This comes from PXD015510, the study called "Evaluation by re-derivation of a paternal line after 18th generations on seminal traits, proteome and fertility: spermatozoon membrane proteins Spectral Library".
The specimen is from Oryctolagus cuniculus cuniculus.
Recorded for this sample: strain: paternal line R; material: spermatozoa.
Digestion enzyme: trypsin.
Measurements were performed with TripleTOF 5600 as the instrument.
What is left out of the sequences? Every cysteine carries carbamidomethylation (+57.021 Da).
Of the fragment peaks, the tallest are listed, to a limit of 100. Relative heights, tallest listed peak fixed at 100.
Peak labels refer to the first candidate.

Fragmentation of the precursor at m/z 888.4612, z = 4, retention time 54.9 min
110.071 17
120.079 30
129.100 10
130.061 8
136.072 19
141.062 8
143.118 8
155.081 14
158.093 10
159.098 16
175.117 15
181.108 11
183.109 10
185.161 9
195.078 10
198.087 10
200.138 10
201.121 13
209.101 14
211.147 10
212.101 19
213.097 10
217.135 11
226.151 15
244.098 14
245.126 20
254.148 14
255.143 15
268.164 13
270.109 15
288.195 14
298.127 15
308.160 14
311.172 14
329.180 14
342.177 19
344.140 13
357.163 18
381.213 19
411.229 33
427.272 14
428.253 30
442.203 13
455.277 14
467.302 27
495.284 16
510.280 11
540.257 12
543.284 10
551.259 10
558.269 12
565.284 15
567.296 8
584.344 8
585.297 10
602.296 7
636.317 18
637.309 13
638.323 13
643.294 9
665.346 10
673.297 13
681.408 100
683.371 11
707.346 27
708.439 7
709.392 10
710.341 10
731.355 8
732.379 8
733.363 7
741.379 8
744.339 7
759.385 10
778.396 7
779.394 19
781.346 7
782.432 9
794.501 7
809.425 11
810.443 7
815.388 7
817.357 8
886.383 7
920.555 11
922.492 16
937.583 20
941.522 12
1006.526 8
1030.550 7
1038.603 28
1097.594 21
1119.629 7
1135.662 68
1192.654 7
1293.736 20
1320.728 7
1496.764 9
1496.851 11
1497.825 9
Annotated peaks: 175.117 = y(1), 428.253 = y(4), 584.344 = y(6), 681.408 = y(7), 794.501 = y(8), 1038.603 = y(10), 1135.662 = y(11), 1293.736 = y(13), 558.269 = b(6), 673.297 = b(7), 817.357 = b(9), 158.093 = y(1)-NH3, 411.229 = y(4)-NH3, 782.432 = y(16)-NH3(2+), 540.257 = b(6)-H2O, 311.172 = internal-GGVP, 120.079 = imm. F
Best hit: WAGGSVDSGNFQGGGVPGIGGLTSVGTPPFIPGVPGVR - 90%
Modified residues: none | Elemental formula: C160H244N44O48 | Theoretical neutral mass: 3549.8005 Da | Precursor mass error: +4.3 ppm | Matched intensity: 29% | Backbone bonds with an ion: 11 of 37 | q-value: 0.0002 | From protein: Disintegrin and metalloproteinase domain-containing protein 2 (ADAM2, Q28660) | Measured neutral mass: 3549.816 Da | Order taken from the database: W1-V6, S8-G9, N10-V25, G26-T27, P29-F30, G33-V34, P35-V37